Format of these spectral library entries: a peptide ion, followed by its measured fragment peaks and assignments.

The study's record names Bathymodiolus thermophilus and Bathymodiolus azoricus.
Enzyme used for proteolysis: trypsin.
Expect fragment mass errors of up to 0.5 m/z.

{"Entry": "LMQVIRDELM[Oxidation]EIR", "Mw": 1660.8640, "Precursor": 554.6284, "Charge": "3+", "peak_mz": [169.1,217.2,245.1,327.2,373.4,417.4,463.0,467.4,468.1,472.4,473.5,493.7,498.4,510.4,517.6,533.5,536.3,537.3,539.4,540.2,545.1,546.1,564.1,596.1,627.4,628.2,645.6,646.5,677.5,687.8,700.9,701.7,709.6,710.4,740.2,775.3,781.5,782.4,811.7,924.5], "rel_int": [2.9,5.6,7.5,2.4,2.9,2.3,1.9,8.8,5.2,2.5,7.0,2.1,2.4,1.9,2.8,2.2,4.6,4.0,7.3,2.7,5.7,2.3,4.1,21.6,2.5,2.4,24.9,4.8,5.2,2.0,7.3,3.4,100.0,16.5,4.4,7.9,7.0,3.6,2.1,1.9], "annotation": ["","a2","b2","","b3","y3","","y11-H2O+++","","b4","","","","","","","","","y8++","","","","","y9++","","","y10++","","y5","b11++","","","y11++","","","","","","",""]}
Match confidence: 99%

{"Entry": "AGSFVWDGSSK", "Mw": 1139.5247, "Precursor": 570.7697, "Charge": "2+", "peak_mz": [317.4,335.4,345.3,363.3,378.4,417.3,434.3,444.3,445.4,462.3,463.4,493.3,494.4,498.0,506.7,507.4,518.3,535.4,552.5,553.4,558.9,561.6,562.3,590.4,630.4,646.5,647.5,648.4,649.5,659.6,679.4,680.4,738.5,741.5,763.4,778.4,779.4,809.5,925.6,926.4], "rel_int": [6.9,5.3,9.0,6.1,5.6,3.6,13.0,18.0,3.6,31.2,9.6,13.2,3.8,38.1,12.1,4.5,5.9,3.7,15.8,7.7,3.8,100.0,42.8,4.1,3.9,3.8,4.3,8.2,4.9,3.7,90.3,32.3,4.9,8.8,3.8,44.0,9.6,4.4,15.5,5.3], "annotation": ["","a4","b4-H2O","b4","y4","","a5","b5-H2O","b5-H2O 13C","b5","b5 13C","y5","y5 13C","","y9++","","","y10++","","","","precursor-H2O++","","","b6-H2O","","","b6","","","y6","y6 13C","","","b7","y7","y7 13C","","y8","y8 13C"]}
Match confidence: 99%

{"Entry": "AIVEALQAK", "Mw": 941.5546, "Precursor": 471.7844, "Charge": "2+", "peak_mz": [157.2,185.2,239.3,284.3,285.4,346.4,355.4,367.5,380.0,385.6,413.4,435.1,436.1,439.4,442.1,443.9,445.6,449.3,453.5,454.4,456.3,459.4,460.1,462.7,463.3,484.4,530.4,531.5,552.7,597.4,598.6,605.4,621.6,658.4,659.4,660.5,725.6,743.7,758.6,759.5], "rel_int": [11.7,24.6,5.2,13.9,3.2,5.9,4.4,4.8,38.3,6.1,11.4,3.6,6.6,5.0,3.2,3.8,4.1,3.5,8.4,11.4,3.8,16.8,7.3,7.2,23.5,10.0,21.8,4.0,4.4,10.5,3.4,3.5,5.1,3.6,30.2,9.0,5.9,4.4,100.0,28.9], "annotation": ["a2","b2","","b3","","y3","","","y7++","","b4","","","","","","","","","","","y4","","","","b5","y5","y5 13C","","b6","b6 13C","","","","y6","y6 13C","b7","","y7","y7 13C"]}
Match confidence: 99%

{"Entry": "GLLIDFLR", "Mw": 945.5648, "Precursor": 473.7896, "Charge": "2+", "peak_mz": [143.2,171.1,175.2,199.3,211.2,227.3,239.2,284.3,285.4,288.3,369.4,388.9,390.1,397.4,398.4,409.3,435.4,436.4,438.3,439.4,445.3,455.4,456.3,457.4,458.3,462.3,464.9,512.4,538.8,550.3,551.4,587.3,603.4,659.4,663.5,664.4,754.6,772.5,776.5,777.5], "rel_int": [7.5,13.4,4.0,1.7,1.9,3.4,11.4,42.3,2.4,6.2,14.6,74.4,1.4,32.7,3.2,1.7,15.1,2.8,2.4,1.5,3.8,3.8,8.0,3.0,1.6,3.3,12.6,11.4,1.4,90.0,15.8,1.5,1.4,3.9,100.0,20.0,1.4,7.8,55.4,15.5], "annotation": ["a2","b2","y1","","","","","b3","","y2","a4","y6++","","b4","b4 13C","","y3","y3 13C","","","y7++","","","","","","precursor-H2O++","b5","","y4","y4 13C","","","b6","y5","y5 13C","","b7","y6","y6 13C"]}
Match confidence: 99%

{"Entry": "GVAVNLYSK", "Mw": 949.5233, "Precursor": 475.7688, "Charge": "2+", "peak_mz": [157.0,183.1,228.2,234.3,260.3,299.3,327.3,397.7,398.4,416.7,418.4,431.3,439.4,441.3,457.4,458.3,463.5,466.7,467.3,490.3,510.4,537.3,538.4,554.5,597.6,619.5,624.4,625.4,700.5,717.5,723.5,724.5,725.4,737.5,751.5,781.6,782.5,794.6,795.5,804.5], "rel_int": [14.1,5.2,18.1,8.2,2.4,7.3,12.6,36.4,9.4,2.7,2.5,2.5,2.7,3.5,15.2,9.5,4.2,37.9,31.6,3.0,5.3,2.5,2.8,5.7,4.9,2.4,38.4,12.7,5.5,6.1,32.6,6.7,7.8,2.4,5.0,4.9,3.5,100.0,29.6,4.2], "annotation": ["b2","","b3","y2","","a4","b4","y7++","","","","","","b5","","","","precursor-H2O++","","","y4","b6-NH3","","b6","","","y5","y5 13C","b7-NH3","b7","y6","y6 13C","","","","","","y7","y7 13C","b8"]}
Match confidence: 99%